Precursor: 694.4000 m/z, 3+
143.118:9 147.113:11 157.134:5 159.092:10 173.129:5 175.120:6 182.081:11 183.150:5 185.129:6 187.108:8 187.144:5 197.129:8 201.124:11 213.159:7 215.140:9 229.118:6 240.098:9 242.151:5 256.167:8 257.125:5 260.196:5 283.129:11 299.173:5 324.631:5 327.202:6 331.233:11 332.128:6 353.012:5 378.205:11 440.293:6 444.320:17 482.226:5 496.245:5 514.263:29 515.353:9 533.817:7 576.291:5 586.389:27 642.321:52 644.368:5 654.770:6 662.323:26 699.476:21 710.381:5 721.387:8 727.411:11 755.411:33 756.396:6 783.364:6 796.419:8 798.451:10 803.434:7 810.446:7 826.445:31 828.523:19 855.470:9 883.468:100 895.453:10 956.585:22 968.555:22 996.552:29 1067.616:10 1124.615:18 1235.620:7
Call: RLEDQLAGLQQELAALALK isolated at M+1 - probable
Matched intensity: 70% | Backbone bonds with an ion: 15 of 18 | Organism: Homo sapiens | Observed mass: 2080.178 Da (M+1 peak)
Labelled peaks:
| m/z | ion |
|---|---|
| 147.113 | y1+ |
| 260.196 | y2+ |
| 331.233 | y3+ |
| 444.320 | y4+ |
| 515.353 | y5+ |
| 586.389 | y6+ |
| 699.476 | y7+ |
| 828.523 | y8+ |
| 956.585 | y9+ |
| 514.263 | b4+ |
| 642.321 | b5+ |
| 755.411 | b6+ |
| 378.205 | b6++ |
| 826.445 | b7+ |
| 883.468 | b8+ |
| 996.552 | b9+ |
| 1124.615 | b10+ |
| 1067.616 | y10-NH3+ |
| 533.817 | y10-H2O++ |
| 496.245 | b4-H2O+ |
| 1235.620 | b11-NH3+ |
| 727.411 | a6+ |
| 798.451 | a7+ |
| 855.470 | a8+ |
| 968.555 | a9+ |
| 157.134 | int. LA-CO |
| 185.129 | int. LA |
| 242.151 | int. QL |
| 256.167 | int. LAA |
| 257.125 | int. QQ |
| 299.173 | int. GLQ |
| 327.202 | int. AALA |

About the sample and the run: The sample derives from Homo sapiens. Recorded for this sample: material: colon mucosa biopsy (sigmoid); clinical group: ulcerative colitis (non-inflamed tissue); method: nanoLC C18, Q Exactive Plus, positive DDA, label-free. Proteins were subjected to digestion with trypsin. Fragment ions were generated by HCD.